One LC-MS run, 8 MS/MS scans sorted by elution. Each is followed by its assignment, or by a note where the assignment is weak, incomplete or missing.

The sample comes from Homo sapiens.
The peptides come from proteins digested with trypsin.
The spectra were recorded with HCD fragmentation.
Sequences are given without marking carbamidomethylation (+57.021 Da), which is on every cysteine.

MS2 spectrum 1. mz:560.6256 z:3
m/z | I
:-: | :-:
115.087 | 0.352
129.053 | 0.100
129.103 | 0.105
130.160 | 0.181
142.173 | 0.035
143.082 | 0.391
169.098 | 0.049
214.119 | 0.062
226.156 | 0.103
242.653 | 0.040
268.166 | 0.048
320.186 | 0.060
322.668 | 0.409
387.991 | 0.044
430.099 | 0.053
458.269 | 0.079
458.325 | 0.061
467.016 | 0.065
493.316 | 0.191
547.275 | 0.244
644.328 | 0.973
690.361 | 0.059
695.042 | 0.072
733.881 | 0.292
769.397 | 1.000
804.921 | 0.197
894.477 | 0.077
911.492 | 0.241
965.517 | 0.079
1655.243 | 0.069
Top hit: AAASNEPKPAVPPSSEK
Match confidence: 0.90
Other contenders: -
Monoisotopic mass: 1678.8526 Da
Explained intensity: 82%
Neutral mass: 1678.855 Da
Explained peaks: {"b8": 769.397, "y6": 644.328, "y6(2+)": 322.668, "b2": 143.082, "a2": 115.087, "y14(2+)": 733.881, "y5": 547.275, "y9": 911.492, "y16(2+)": 804.921, "internal-PKPAV": 493.316, "y1-18": 129.103, "internal-PK": 226.156, "b3": 214.119, "y13(2+)": 690.361, "internal-PA": 169.098, "internal-PAV": 268.166}

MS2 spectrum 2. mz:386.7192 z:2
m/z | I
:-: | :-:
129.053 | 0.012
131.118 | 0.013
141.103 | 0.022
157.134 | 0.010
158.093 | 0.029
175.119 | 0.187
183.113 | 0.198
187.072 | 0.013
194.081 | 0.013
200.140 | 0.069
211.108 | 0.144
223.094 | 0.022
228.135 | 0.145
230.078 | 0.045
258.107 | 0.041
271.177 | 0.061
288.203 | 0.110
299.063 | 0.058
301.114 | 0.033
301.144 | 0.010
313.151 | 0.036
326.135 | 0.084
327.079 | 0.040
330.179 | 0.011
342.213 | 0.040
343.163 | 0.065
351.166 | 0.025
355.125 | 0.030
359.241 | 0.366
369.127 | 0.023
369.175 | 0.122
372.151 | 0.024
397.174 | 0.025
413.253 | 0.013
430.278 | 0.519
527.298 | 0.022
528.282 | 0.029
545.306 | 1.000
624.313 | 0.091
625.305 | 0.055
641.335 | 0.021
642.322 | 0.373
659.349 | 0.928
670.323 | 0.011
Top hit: LNDAALR
Match confidence: 0.99
Other contenders: -
Monoisotopic mass: 771.4239 Da
Explained intensity: 85%
Neutral mass: 771.424 Da
Explained peaks: {"y5": 545.306, "y6": 659.349, "y4": 430.278, "y6-17": 642.322, "y3": 359.241, "y1": 175.119, "b2": 228.135, "b2-17": 211.108, "y2": 288.203, "b3-17": 326.135, "a2": 200.140, "b3": 343.163, "y2-17": 271.177, "internal-ND": 230.078, "internal-DAA": 258.107, "y3-17": 342.213, "internal-NDA": 301.114, "y1-17": 158.093, "y5-17": 528.282, "b4-17": 397.174, "internal-NDAA": 372.151, "y5-18": 527.298, "y6-18": 641.335, "internal-DA": 187.072, "y4-17": 413.253, "y6(2+)": 330.179}

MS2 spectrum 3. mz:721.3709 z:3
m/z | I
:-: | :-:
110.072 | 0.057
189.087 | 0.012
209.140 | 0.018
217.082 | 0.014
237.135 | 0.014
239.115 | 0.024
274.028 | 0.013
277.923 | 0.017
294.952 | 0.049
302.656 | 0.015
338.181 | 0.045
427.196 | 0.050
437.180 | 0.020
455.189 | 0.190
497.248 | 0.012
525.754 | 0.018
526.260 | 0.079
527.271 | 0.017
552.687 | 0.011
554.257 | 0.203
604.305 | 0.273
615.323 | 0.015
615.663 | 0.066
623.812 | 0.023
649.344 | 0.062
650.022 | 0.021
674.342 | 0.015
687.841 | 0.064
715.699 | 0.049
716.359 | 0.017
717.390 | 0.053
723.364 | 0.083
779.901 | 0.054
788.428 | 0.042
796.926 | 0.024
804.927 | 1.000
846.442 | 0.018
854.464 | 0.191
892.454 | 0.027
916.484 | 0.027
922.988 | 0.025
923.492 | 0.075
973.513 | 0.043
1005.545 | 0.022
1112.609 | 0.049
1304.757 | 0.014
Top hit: SQ(deam)THVPNREPVQALPSSASR
Match confidence: 0.90
Other contenders: -
Monoisotopic mass: 2161.0876 Da
Explained intensity: 89%
Neutral mass: 2161.091 Da
Explained peaks: {"y15(2+)": 804.927, "y6": 604.305, "b5": 554.257, "y16(2+)": 854.464, "b4": 455.189, "b13(2+)": 723.364, "a5": 526.260, "y17(3+)": 615.663, "b12(2+)": 687.841, "y18(3+)": 649.344, "imm. H": 110.072, "b14(2+)": 779.901, "y7": 717.390, "a4": 427.196, "prec-17(3+)": 715.699, "y11": 1112.609, "internal-THV": 338.181, "y18(2+)": 973.513, "y8": 788.428, "y9": 916.484, "y17(2+)": 922.988, "internal-TH": 239.115, "b11(2+)": 623.812, "b4-18": 437.180, "b9(2+)": 525.754, "internal-HV-28": 209.140, "y6(2+)": 302.656, "b2": 217.082, "internal-HV": 237.135, "a2": 189.087, "internal-PNRE": 497.248}

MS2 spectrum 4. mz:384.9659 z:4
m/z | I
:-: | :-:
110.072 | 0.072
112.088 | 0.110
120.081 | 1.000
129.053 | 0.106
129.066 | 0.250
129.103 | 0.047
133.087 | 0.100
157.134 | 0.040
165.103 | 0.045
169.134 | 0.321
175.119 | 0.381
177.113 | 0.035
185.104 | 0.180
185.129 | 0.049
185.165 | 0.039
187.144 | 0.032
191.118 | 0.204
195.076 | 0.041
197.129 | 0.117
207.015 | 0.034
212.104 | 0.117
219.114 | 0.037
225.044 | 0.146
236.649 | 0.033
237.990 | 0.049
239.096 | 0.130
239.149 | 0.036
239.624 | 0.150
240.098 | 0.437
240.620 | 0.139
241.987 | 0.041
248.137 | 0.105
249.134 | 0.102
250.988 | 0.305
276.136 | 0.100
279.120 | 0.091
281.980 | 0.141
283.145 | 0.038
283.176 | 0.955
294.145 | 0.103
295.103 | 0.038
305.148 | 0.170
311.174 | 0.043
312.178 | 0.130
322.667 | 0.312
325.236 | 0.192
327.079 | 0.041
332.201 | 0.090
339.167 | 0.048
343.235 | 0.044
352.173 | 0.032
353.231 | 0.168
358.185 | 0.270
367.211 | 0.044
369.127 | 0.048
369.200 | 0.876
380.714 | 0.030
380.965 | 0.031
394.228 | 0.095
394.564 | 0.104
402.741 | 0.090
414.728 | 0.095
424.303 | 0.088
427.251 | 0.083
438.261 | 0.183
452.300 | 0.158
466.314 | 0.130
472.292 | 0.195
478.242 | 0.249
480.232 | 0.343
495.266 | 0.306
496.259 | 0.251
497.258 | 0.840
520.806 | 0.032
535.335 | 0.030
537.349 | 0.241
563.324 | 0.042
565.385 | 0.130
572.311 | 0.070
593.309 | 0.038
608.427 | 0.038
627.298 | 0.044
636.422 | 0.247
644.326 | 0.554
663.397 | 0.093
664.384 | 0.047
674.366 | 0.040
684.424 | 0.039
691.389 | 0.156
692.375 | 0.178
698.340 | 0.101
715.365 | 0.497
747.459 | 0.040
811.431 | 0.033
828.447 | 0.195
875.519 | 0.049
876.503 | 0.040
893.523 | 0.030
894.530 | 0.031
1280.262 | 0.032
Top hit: QQ(deam)VRPVIAFQGHR
Match confidence: 0.75
Other contenders: Q(deam)QVRPVIAFQGHR (prob. 0.25)
Too few site-determining ions to place the modification firmly.
Neutral mass: 1535.834 Da
Explained peaks, assuming the first: {"imm. F": 120.081, "y3": 369.200, "y4": 497.258, "y5": 644.326, "y6": 715.365, "b2-18": 240.098, "y1": 175.119, "y4-17": 480.232, "internal-PV-28": 169.134, "y5(2+)": 322.667, "b4-18": 495.266, "y6(2+)": 358.185, "internal-AF-28": 191.118, "y7": 828.447, "b8-18(2+)": 438.261, "y3(2+)": 185.104, "b6-17": 692.375, "internal-VRP": 353.231, "internal-VRPV": 452.300, "b6-18": 691.389, "y4-17(2+)": 240.620, "y2": 312.178, "internal-RPVI": 466.314, "internal-PV": 197.129, "imm. R-17": 112.088, "b4-18(2+)": 248.137, "y10(3+)+i": 394.564, "y4(2+)": 249.134, "y6-17": 698.340, "internal-FQ": 276.136, "y10(3+)": 394.228, "y7(2+)": 414.728, "b7-18(2+)": 402.741, "y11(3+)": 427.251, "imm. H": 110.072, "b8-18": 875.519, "internal-IA": 185.129, "b3-18": 339.167, "y5-17": 627.298, "internal-IA-28": 157.134, "b8-17": 876.503, "b5-17": 593.309, "internal-AF": 219.114, "y3-17": 352.173, "b8+i": 894.530, "b8": 893.523}

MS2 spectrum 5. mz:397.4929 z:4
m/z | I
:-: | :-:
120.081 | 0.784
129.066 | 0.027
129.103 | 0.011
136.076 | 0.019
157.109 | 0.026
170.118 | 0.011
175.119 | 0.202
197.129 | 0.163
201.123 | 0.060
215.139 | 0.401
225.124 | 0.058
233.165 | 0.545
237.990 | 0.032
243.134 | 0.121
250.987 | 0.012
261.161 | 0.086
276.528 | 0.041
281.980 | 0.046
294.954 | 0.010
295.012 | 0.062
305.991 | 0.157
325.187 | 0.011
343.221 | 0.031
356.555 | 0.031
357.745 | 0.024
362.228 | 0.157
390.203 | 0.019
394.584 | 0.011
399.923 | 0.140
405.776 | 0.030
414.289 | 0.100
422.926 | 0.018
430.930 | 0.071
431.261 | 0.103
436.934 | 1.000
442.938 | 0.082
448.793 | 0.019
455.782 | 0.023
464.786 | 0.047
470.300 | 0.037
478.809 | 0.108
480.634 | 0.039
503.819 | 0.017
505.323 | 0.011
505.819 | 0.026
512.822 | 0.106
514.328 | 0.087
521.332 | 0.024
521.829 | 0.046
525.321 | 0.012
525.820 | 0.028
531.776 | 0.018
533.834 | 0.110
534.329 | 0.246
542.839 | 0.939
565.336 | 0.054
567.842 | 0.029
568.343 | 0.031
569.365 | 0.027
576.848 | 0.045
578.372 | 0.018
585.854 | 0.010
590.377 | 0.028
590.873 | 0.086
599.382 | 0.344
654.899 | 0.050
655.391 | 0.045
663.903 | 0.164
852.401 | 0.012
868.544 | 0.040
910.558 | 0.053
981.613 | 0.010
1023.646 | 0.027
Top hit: FIELGAEIKRVRR
Match confidence: 0.99
Other contenders: -
Monoisotopic mass: 1585.9416 Da
Explained intensity: 68%
Neutral mass: 1585.942 Da
Explained peaks: {"y9(2+)": 542.839, "imm. F": 120.081, "a2": 233.165, "internal-IE-28": 215.139, "y10(2+)": 599.382, "y9-17(2+)": 534.329, "y1": 175.119, "y11(2+)": 663.903, "y9(3+)": 362.228, "y10(3+)": 399.923, "internal-IE": 243.134, "y9-18(2+)": 533.834, "y7(2+)": 478.809, "y6(2+)": 414.289, "y8(2+)": 514.328, "y10-17(2+)": 590.873, "b2": 261.161, "y11(3+)": 442.938, "internal-IE-18": 225.124, "y11-18(2+)": 654.899, "y11-17(2+)": 655.391, "y6(3+)": 276.528, "y12(3+)": 480.634, "y7-17(2+)": 470.300, "y8(3+)": 343.221, "y6-17(2+)": 405.776, "y10-18(2+)": 590.377, "y4-17": 569.365, "internal-GA": 129.066, "y1-18": 157.109, "y8-17(2+)": 505.819, "y5(2+)": 357.745, "b3": 390.203, "y8-18(2+)": 505.323}

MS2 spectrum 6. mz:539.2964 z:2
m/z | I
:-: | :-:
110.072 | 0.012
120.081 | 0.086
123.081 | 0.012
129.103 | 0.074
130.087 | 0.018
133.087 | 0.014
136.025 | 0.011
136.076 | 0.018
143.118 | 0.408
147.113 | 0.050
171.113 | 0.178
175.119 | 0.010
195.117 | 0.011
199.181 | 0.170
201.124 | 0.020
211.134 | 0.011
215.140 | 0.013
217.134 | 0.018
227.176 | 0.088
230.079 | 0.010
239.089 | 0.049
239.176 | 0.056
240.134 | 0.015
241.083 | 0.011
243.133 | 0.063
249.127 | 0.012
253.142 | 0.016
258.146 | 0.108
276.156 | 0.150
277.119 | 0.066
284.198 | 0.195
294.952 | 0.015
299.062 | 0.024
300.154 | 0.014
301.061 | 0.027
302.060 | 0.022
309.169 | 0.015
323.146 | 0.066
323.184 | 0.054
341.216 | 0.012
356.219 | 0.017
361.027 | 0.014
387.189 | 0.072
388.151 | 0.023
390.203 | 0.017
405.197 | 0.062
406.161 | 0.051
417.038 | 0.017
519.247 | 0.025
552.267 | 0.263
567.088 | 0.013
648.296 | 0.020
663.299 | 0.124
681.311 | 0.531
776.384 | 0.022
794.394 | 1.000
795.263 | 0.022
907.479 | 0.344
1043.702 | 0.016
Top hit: GLILEFEEK
Match confidence: 0.99
Other contenders: -
Monoisotopic mass: 1076.5754 Da
Explained intensity: 87%
Neutral mass: 1076.578 Da
Explained peaks: {"y6": 794.394, "y5": 681.311, "a2": 143.118, "y7": 907.479, "y4": 552.267, "b3": 284.198, "b2": 171.113, "internal-LI-28": 199.181, "y2": 276.156, "y5-18": 663.299, "y2-18": 258.146, "internal-LI": 227.176, "imm. F": 120.081, "y1-18": 129.103, "y3-18": 387.189, "internal-EF": 277.119, "internal-LE": 243.133, "y3": 405.197, "internal-EFE": 406.161, "y1": 147.113, "internal-LEFE": 519.247, "internal-EFE-18": 388.151, "y6-18": 776.384, "y1-17": 130.087, "internal-ILE": 356.219, "internal-LEF": 390.203, "internal-LE-28": 215.140}

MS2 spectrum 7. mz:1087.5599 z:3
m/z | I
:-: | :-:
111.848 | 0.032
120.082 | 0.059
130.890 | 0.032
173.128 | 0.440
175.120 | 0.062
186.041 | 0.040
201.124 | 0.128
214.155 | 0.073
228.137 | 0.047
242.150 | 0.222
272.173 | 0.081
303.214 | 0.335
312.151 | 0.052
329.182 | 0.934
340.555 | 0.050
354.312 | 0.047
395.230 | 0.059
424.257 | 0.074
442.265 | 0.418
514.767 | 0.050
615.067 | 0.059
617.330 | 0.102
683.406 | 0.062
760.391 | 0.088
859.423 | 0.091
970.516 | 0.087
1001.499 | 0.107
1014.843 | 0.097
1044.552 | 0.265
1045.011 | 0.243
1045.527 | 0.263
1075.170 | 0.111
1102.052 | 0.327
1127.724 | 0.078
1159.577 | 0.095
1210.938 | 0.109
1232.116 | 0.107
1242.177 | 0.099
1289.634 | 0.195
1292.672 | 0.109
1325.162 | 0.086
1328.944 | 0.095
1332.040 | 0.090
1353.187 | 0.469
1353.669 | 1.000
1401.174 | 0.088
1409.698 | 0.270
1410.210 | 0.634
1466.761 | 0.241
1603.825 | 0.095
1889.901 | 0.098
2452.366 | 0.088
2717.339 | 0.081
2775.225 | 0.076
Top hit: TVQILGADFILSLGDN(deam)FYFTGVQDINDKR
Match confidence: 0.95
Other contenders: -
Monoisotopic mass: 3259.6401 Da
Explained intensity: 68%
Neutral mass: 3259.658 Da
Explained peaks: {"y24(2+)": 1353.669, "b3": 329.182, "y25(2+)": 1410.210, "a2": 173.128, "b4": 442.265, "y2": 303.214, "y19(2+)": 1102.052, "y9": 1044.552, "y26(2+)": 1466.761, "internal-QI": 242.150, "y22(2+)": 1289.634, "b2": 201.124, "y11": 1292.672, "y21(2+)": 1232.116, "y16": 1889.901, "y14(2+)": 859.423, "y6": 760.391, "y25-18(2+)": 1401.174, "y8-17": 970.516, "y23(2+)": 1325.162, "b4-18": 424.257, "internal-QI-28": 214.155, "y1": 175.120, "b7": 683.406, "imm. F": 120.082, "b3-17": 312.151, "internal-VQ": 228.137}

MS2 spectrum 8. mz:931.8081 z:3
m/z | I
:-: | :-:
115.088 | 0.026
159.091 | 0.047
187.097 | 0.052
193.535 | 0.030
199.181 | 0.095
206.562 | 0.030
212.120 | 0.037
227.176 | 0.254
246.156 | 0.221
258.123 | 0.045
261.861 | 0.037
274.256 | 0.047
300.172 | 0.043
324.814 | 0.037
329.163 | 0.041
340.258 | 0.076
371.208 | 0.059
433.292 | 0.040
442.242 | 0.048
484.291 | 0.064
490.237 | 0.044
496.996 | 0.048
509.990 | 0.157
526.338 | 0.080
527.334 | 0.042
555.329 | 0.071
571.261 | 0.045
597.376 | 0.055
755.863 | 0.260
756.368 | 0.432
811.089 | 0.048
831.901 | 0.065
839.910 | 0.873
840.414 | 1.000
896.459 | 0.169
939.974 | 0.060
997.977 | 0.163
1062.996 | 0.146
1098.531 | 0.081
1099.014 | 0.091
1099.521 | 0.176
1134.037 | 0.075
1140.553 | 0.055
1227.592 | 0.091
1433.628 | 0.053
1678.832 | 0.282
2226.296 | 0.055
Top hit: LIIWAAMDSIPAPSSVQGHNLTEDAR via the M+1 peak
Match confidence: 0.90
Other contenders: -
Monoisotopic mass: 2791.3963 Da
Explained intensity: 75%
Neutral mass: 2792.402 Da (M+1 peak)
Explained peaks: {"y16(2+)+i": 840.414, "y16(2+)": 839.910, "y14(2+)+i": 756.368, "y16": 1678.832, "y14(2+)": 755.863, "b2": 227.176, "y2": 246.156, "y17(2+)": 896.459, "y20(2+)": 1062.996, "a2": 199.181, "y21(2+)": 1098.531, "b4": 526.338, "b3": 340.258, "y22(2+)": 1134.037, "internal-IIWA": 484.291, "y18(2+)": 939.974, "internal-IWA": 371.208, "y10": 1140.553, "b5": 597.376, "internal-IWAA": 442.242, "imm. W": 159.091, "internal-WA": 258.123, "internal-IW": 300.172, "internal-WAA": 329.163}